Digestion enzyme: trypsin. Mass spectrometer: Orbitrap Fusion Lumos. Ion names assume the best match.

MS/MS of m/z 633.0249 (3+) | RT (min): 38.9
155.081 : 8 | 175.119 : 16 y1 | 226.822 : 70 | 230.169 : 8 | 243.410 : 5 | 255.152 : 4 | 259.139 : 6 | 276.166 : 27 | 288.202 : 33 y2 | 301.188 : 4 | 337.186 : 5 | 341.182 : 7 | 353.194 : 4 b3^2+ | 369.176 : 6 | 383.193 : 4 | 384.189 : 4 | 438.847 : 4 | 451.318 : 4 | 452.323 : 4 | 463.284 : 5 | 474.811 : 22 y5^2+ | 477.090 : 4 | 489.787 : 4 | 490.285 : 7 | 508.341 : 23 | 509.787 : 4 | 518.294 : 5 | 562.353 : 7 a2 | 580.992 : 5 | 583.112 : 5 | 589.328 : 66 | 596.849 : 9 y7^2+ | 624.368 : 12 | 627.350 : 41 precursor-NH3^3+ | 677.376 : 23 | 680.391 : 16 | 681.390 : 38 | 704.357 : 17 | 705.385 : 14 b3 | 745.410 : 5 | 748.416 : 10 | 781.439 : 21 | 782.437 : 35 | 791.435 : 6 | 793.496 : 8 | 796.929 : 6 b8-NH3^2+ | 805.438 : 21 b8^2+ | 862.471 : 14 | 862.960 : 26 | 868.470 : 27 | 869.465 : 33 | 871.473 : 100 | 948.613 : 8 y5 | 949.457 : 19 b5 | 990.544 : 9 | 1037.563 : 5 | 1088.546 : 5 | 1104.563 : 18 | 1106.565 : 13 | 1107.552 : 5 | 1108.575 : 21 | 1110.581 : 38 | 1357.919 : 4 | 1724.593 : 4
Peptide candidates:
  [TMTpro]-REDEDVK[TMTpro]EIR (0.90)
Modifications: a TMTpro tag on the N-terminus and a TMTpro tag on K7 | Chemical formula: C68[13C]14H139N19[15N]4O27 | Calculated monoisotopic mass: 1896.0562 Da | Intensity explained: 20% | Bonds covered: 4 of 9